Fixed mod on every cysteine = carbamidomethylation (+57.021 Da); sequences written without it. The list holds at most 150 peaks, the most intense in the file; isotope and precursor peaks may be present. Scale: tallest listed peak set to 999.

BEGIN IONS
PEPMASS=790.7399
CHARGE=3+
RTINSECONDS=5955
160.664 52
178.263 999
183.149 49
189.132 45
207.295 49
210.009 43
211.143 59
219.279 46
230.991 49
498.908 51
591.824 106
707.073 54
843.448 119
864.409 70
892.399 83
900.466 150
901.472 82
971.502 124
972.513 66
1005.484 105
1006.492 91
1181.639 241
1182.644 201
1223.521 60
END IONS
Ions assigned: 843.448 y7, 900.466 y8, 971.502 y9, 1181.639 y11, 901.472 y8 isotope, 972.513 y9 isotope, 1182.644 y11 isotope
Peptide call: [Acetyl]-AAPPDPQDELLPLAGPGSQWLR
Estimated probability: 60%

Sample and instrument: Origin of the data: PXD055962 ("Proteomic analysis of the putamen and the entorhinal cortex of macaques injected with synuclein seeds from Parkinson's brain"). Sample details: organism: Papio (baboon). Protein digestion was performed with trypsin. Which instrument and fragmentation? Orbitrap Fusion Lumos and HCD.